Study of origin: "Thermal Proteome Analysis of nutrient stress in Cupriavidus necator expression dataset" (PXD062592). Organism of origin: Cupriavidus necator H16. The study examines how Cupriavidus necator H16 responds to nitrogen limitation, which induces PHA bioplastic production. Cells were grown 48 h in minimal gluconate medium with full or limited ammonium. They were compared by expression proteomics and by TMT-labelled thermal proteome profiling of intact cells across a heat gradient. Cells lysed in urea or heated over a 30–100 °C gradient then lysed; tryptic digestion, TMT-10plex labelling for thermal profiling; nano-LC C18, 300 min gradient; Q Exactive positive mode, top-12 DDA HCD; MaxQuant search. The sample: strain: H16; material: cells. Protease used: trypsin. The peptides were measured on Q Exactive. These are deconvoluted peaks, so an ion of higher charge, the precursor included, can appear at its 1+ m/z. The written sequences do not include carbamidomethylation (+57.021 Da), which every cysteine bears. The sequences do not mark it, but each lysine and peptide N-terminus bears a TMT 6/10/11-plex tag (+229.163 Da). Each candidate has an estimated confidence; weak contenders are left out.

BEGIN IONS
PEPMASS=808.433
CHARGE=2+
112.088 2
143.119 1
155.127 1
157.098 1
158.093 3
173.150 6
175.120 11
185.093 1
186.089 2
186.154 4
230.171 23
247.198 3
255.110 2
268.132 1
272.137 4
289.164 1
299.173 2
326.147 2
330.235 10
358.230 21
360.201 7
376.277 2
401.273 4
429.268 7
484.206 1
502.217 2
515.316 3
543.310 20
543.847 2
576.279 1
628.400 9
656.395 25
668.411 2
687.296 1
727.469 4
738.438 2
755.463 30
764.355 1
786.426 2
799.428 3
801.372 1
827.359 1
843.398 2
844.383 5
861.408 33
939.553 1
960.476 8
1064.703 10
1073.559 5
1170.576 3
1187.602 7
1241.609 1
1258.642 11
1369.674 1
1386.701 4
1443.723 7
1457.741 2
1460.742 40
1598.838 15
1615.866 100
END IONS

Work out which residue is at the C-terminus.
R, that is, arginine.

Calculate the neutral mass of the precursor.
Evaluating 2 × (m/z − 1.00728) gives 1614.851 Da.

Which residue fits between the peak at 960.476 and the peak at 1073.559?
The spacing of 113.083 matches leucine or isoleucine (L/I), whose residue mass is 113.084.

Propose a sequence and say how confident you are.
  QANLVPSTSEANR | 99%

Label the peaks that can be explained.
p 1615.87 | y8 861.41 | b5 755.46 | b4 656.40 | whole tag 230.17 | b1 358.23 | b3 543.31 | y1 175.12 | y12 1258.64 | a1 330.24 | a4 628.40 | y9 960.48 | y3 360.20 | b2 429.27 | y11 1187.60 | y8-NH3 844.38 | y10 1073.56 | a5 727.47 | y2-NH3 272.14 | a2 401.27 | y1-NH3 158.09 | a3 515.32 | p-H2O²⁺ 799.43 | y11-NH3 1170.58 | imm R-NH3 112.09 | int(AN) 186.09 | y8-H2O 843.40 | int(ANL) 299.17 | int(PSTSE) 502.22 | b5-NH3 738.44 | y7 764.36 | b7 939.55 | int(PS-CO) 157.10 | y2 289.16 | int(PS) 185.09 | y5 576.28 | y12-NH3 1241.61